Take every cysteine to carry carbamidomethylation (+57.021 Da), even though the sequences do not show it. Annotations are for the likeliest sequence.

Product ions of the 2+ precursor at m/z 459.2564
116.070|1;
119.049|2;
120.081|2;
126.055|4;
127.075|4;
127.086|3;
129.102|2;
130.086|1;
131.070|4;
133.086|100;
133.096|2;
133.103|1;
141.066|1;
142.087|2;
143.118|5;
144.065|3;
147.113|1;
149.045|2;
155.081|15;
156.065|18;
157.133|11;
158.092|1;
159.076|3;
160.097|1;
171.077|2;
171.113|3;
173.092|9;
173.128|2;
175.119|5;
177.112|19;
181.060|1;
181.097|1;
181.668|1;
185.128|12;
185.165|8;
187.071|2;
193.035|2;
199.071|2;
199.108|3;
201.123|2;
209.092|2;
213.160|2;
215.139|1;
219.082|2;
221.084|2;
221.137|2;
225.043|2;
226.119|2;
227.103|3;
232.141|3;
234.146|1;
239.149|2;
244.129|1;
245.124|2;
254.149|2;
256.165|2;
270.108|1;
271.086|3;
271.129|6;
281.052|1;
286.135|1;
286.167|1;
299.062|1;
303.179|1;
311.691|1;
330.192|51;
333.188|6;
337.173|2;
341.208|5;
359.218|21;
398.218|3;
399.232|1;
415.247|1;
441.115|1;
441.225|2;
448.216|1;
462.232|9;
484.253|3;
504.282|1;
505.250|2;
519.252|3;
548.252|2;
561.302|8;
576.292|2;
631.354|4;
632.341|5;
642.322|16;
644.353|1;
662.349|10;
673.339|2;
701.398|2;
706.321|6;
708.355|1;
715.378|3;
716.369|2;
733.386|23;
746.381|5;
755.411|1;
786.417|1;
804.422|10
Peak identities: {"y1 +R": 175.119, "y3 +AS": 333.188, "y4 +E": 462.232, "y5 +V": 561.302, "y6 +T": 662.349, "y7 +A": 733.386, "y8 +A": 804.422, "b2 +LA": 185.128, "b3 +A": 256.165, "y1-NH3": 158.092, "y2-NH3": 245.124, "y7-H2O": 715.378, "y8-H2O": 786.417, "a2": 157.133}
Leading candidate: LAATVEASR
Conf.: secure
Molecular formula: C38H68N12O14
Calculated monoisotopic mass: 916.4978 Da
Mass error: +0.5 ppm
Cleavages seen: 7 of 8
Protein match: Tryptophan synthase alpha chain (trpA, P9WFY1)
Position in protein: 169-177
Organism: Mycobacterium tuberculosis
Precursor neutral mass: 916.498 Da

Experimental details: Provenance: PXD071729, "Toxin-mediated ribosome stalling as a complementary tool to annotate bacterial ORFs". Sampled organism(s): Mycobacterium tuberculosis H37Rv. Digestion protease: trypsin. Data acquired on Orbitrap Eclipse.